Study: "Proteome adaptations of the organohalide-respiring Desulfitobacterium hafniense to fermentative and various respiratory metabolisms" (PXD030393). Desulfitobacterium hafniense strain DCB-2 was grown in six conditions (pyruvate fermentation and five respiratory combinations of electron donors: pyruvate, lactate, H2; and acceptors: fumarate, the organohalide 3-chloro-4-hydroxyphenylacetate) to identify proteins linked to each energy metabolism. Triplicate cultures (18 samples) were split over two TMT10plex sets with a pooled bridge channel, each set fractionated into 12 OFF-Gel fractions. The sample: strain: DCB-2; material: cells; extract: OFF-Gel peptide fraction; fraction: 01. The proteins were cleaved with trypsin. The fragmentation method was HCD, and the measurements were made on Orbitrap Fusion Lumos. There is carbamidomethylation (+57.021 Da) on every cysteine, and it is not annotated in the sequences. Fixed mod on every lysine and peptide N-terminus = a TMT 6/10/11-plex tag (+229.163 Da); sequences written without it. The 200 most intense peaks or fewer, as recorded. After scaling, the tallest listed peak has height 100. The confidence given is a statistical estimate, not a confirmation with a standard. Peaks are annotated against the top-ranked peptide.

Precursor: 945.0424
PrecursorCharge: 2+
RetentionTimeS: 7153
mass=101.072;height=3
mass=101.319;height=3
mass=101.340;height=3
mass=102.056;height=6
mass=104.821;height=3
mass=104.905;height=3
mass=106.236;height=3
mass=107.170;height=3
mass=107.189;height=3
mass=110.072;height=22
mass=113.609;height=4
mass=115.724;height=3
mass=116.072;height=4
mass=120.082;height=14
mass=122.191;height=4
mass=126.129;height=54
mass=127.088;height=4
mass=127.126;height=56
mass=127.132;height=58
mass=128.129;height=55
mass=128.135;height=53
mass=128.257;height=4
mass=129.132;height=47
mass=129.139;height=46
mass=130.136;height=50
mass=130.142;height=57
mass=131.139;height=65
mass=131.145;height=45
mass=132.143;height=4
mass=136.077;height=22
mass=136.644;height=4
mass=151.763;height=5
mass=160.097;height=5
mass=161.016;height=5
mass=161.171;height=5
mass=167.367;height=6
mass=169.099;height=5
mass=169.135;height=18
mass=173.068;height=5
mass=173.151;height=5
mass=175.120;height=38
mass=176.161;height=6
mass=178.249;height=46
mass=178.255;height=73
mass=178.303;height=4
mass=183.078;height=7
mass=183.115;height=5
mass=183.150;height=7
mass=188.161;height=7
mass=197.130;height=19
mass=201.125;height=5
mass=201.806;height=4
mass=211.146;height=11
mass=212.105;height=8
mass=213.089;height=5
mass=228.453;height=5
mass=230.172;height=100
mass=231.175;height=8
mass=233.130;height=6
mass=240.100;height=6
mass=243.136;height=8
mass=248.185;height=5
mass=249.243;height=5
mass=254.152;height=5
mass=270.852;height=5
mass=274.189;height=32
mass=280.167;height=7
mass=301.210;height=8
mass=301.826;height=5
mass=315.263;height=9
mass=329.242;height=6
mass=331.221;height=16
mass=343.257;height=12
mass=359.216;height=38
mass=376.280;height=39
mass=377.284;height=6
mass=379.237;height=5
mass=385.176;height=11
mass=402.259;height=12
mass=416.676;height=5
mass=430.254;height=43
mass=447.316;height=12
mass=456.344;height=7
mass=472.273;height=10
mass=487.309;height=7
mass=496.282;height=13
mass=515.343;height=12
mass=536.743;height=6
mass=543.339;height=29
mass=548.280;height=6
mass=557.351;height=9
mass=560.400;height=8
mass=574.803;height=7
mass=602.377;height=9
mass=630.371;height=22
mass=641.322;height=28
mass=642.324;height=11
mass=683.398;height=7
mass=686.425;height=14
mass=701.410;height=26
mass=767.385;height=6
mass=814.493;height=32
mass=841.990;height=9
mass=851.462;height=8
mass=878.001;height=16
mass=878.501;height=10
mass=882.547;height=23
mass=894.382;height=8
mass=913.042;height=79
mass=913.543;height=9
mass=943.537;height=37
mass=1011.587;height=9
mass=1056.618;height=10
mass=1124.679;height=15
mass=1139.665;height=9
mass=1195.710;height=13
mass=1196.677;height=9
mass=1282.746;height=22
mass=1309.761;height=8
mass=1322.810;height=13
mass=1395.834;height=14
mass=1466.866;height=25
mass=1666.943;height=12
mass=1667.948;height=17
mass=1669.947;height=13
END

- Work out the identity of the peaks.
  whole tag (230.172); parent-64^2+ (913.042); tag reporter (131.139); tag reporter (127.132); tag reporter (130.142); tag reporter (127.126); tag reporter (128.129); tag reporter (126.129); tag reporter (128.135); tag reporter (130.136); tag reporter (129.132); tag reporter (129.139); tag reporter (131.145); b2 (430.254); b1 (359.216); y1 (175.120); y2 (274.189); b6 (814.493); b3 (543.339); b5 (701.410); y14-64 (1466.866); y8-64 (882.547); b4 (630.371); y12-64 (1282.746); a1 (331.221); y10-64 (1124.679); y13-64 (1395.834); y6 (686.425); y11-64 (1195.710); a3 (515.343); a2 (402.259); b8 (1056.618); a4 (602.377); y9-64 (1011.587); b10-64 (1196.677); b9-64 (1139.665); parent-64^2+ isotope (913.543); whole tag isotope (231.175); b11-64 (1309.761); b5-18 (683.398); Imm-E (102.056); tag reporter isotope (132.143)

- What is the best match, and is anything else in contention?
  {"EALSALELM[Oxidation]GLLEVR": "firm"}

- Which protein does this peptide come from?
  GntR domain protein (Dhaf_3404, B8FPJ0), residues 53 to 67.

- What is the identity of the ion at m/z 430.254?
  m/z 430.254 is due to b2, that is, the first 2 residues (EA), charge 1+.

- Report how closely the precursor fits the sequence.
  Calculated m/z: 945.0344; error: +8.5 ppm.